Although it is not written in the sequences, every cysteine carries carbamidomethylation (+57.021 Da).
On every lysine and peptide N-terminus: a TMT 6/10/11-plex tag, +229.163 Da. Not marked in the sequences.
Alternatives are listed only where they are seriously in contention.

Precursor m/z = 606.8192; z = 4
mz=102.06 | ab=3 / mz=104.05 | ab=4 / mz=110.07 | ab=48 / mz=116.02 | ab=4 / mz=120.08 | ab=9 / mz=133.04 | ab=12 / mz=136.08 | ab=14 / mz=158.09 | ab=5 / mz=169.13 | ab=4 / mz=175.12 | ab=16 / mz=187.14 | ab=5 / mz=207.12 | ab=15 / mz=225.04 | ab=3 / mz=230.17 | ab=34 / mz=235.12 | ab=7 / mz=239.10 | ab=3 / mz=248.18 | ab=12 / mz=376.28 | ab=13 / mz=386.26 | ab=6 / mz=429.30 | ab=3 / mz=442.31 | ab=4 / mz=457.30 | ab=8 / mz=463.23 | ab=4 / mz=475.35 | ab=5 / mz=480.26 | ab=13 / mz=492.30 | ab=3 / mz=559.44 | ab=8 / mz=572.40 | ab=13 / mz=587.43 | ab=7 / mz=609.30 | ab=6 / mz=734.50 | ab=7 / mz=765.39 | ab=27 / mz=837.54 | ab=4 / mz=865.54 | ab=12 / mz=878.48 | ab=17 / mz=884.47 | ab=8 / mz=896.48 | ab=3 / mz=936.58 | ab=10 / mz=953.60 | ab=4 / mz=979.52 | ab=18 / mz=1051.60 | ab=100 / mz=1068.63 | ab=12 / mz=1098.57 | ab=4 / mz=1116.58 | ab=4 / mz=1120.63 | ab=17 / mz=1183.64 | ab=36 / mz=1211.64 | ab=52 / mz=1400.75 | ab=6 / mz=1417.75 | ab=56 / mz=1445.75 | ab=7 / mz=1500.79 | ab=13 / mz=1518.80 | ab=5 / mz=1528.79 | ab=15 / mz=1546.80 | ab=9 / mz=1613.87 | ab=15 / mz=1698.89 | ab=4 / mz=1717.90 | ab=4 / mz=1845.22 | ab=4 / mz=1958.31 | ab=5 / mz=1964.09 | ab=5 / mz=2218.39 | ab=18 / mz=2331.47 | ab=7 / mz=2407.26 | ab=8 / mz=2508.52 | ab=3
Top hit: KFMADCPHTIGVEFGTR
Assignment confidence: very strong
Mods: only the fixed ones; Calculated mass: 2423.2496 Da; Mass error: -0.8 ppm; Matched intensity: 71%; From protein: Ras-related protein Rab-14 (RAB14, P61106); Protein positions: 35-51; Species: Homo sapiens; Order taken from the database: G11-V12, F14-T16
Peak annotations:
mz=102.06 | ab=3 | annotation=imm(E) / mz=104.05 | ab=4 | annotation=imm(M) / mz=110.07 | ab=48 | annotation=imm(H) / mz=116.02 | ab=4 | annotation=? / mz=120.08 | ab=9 | annotation=imm(F) / mz=133.04 | ab=12 | annotation=imm(C(cam)) / mz=136.08 | ab=14 | annotation=? / mz=158.09 | ab=5 | annotation=y(1)-NH3 / mz=169.13 | ab=4 | annotation=? / mz=175.12 | ab=16 | annotation=y(1) / mz=187.14 | ab=5 | annotation=? / mz=207.12 | ab=15 | annotation=int(PH-CO) / mz=225.04 | ab=3 | annotation=? / mz=230.17 | ab=34 | annotation=intact tag / mz=235.12 | ab=7 | annotation=int(PH) / mz=239.10 | ab=3 | annotation=? / mz=248.18 | ab=12 | annotation=? / mz=376.28 | ab=13 | annotation=? / mz=386.26 | ab=6 | annotation=? / mz=429.30 | ab=3 | annotation=? / mz=442.31 | ab=4 | annotation=? / mz=457.30 | ab=8 | annotation=? / mz=463.23 | ab=4 | annotation=y(4)-NH3 / mz=475.35 | ab=5 | annotation=? / mz=480.26 | ab=13 | annotation=y(4) / mz=492.30 | ab=3 | annotation=? / mz=559.44 | ab=8 | annotation=a(1) / mz=572.40 | ab=13 | annotation=? / mz=587.43 | ab=7 | annotation=b(1) / mz=609.30 | ab=6 | annotation=y(5) / mz=734.50 | ab=7 | annotation=b(2) / mz=765.39 | ab=27 | annotation=y(7) / mz=837.54 | ab=4 | annotation=a(3) / mz=865.54 | ab=12 | annotation=b(3) / mz=878.48 | ab=17 | annotation=y(8) / mz=884.47 | ab=8 | annotation=? / mz=896.48 | ab=3 | annotation=? / mz=936.58 | ab=10 | annotation=b(4) / mz=953.60 | ab=4 | annotation=? / mz=979.52 | ab=18 | annotation=y(9) / mz=1051.60 | ab=100 | annotation=b(5) / mz=1068.63 | ab=12 | annotation=? / mz=1098.57 | ab=4 | annotation=y(10)-H2O / mz=1116.58 | ab=4 | annotation=y(10) / mz=1120.63 | ab=17 | annotation=? / mz=1183.64 | ab=36 | annotation=a(6) / mz=1211.64 | ab=52 | annotation=b(6) / mz=1400.75 | ab=6 | annotation=? / mz=1417.75 | ab=56 | annotation=a(8) / mz=1445.75 | ab=7 | annotation=b(8) / mz=1500.79 | ab=13 | annotation=? / mz=1518.80 | ab=5 | annotation=a(9) / mz=1528.79 | ab=15 | annotation=b(9)-H2O / mz=1546.80 | ab=9 | annotation=b(9) / mz=1613.87 | ab=15 | annotation=? / mz=1698.89 | ab=4 | annotation=b(11)-H2O / mz=1717.90 | ab=4 | annotation=? / mz=1845.22 | ab=4 | annotation=? / mz=1958.31 | ab=5 | annotation=? / mz=1964.09 | ab=5 | annotation=? / mz=2218.39 | ab=18 | annotation=? / mz=2331.47 | ab=7 | annotation=? / mz=2407.26 | ab=8 | annotation=? / mz=2508.52 | ab=3 | annotation=?

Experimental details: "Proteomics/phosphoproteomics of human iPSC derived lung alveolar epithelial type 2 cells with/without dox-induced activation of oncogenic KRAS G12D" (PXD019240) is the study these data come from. The sample was obtained from Homo sapiens. Recorded for this sample: strain: iPSC line with NKX2-1 GFP and SFTPC tdTomato reporters; material: iPSC-derived alveolar epithelial type 2 cells; genotype: doxycycline-inducible KRAS G12D in AAVS1; extract: whole proteome; tmt mix: doxycycline vs vehicle. The peptides come from proteins digested with trypsin. Instrument = Q Exactive HF-X. Fragment m/z values are singly charged equivalents where a charge could be assigned, and as recorded otherwise.